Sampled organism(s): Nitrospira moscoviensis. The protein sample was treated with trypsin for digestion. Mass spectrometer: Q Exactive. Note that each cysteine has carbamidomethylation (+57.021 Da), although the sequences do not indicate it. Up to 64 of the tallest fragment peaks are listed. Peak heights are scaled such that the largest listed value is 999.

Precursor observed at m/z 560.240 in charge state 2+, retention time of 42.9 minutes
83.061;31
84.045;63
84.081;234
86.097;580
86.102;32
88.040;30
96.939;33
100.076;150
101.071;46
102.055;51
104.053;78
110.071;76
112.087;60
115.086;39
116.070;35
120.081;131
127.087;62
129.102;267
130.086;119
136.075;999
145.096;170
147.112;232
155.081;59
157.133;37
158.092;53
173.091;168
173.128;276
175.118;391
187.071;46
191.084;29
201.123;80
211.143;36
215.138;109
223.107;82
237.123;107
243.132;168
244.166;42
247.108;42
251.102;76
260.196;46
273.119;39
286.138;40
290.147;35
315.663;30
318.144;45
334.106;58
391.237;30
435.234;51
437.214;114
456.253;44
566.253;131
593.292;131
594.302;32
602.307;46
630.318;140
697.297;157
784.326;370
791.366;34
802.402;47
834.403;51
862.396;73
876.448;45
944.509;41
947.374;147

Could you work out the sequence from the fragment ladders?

Charge 2+ and m/z 560.240 put the neutral mass of the precursor at 1118.465 Da.

y series, read from the C-terminus, beginning at water plus a proton (19.018):
y1 175.118: +156.100 = R
y2 290.147: +115.029 = D
y3 437.214: +147.067 = F
y4 566.253: +129.039 = E
y5 697.297: +131.044 = M
y6 784.326: +87.029 = S
y7 947.374: +163.048 = Y
Interval from the last y ion to the full peptide (MH+): 172.10 = possibly A + T

Sequence with mass gaps: {172.10}YSMEFDR.

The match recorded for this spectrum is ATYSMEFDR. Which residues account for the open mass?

172.10 = AT (calculated 172.085)
The whole peptide comes to 1118.470 Da, against 1118.465 measured.

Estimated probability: 99%
Annotated peaks: y(1)+ 175.12; y(2)+ 290.15; y(3)+ 437.21; y(4)+ 566.25; y(5)+ 697.30; y(6)+ 784.33; y(7)+ 947.37; b(2)+ 173.09; y(1)-NH3+ 158.09; y(2)-NH3+ 273.12; b(2)-H2O+ 155.08; b(3)-H2O+ 318.14; a(2)+ 145.10; internal-YS-CO 223.11; internal-YS 251.10; immonium E-H2O 84.05; immonium D 88.04; immonium E 102.06; immonium M 104.05; immonium R-NH3 112.09; immonium F 120.08; immonium Y 136.08